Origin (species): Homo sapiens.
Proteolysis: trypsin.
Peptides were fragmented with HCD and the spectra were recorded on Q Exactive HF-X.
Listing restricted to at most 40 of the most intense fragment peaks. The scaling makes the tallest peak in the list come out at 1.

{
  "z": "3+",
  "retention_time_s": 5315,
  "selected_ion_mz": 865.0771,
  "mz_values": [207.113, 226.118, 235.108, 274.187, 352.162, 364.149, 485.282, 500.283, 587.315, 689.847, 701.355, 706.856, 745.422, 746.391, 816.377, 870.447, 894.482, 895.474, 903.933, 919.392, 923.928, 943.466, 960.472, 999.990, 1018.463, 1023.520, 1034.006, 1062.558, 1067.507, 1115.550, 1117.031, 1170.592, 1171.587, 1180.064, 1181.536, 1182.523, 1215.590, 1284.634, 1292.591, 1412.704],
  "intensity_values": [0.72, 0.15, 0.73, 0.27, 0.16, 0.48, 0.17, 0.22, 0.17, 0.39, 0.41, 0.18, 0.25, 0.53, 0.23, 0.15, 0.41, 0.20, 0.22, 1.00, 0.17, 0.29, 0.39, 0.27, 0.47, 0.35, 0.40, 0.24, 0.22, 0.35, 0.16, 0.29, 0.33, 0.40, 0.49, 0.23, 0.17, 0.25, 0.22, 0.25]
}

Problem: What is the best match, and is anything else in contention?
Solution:
- YAEYFLRPMLQYVCDNSPEVR (0.99)

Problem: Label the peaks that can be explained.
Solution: a2+ = 207.11 | b2+ = 235.11 | y2+ = 274.19 | b3+ = 364.15 | y4+ = 500.28 | y5+ = 587.32 | y6+ = 701.36 | b11++ = 706.86 | y7+ = 816.38 | y15++ = 903.93 | y8+ = 919.39 | b7+ = 943.47 | y16++ = 960.47 | y9+ = 1018.46 | y17++ = 1034.01 | y18++ = 1115.55 | y19++ = 1180.06 | y10+ = 1181.54 | y20++ = 1215.59 | b10+ = 1284.63 | b11+ = 1412.70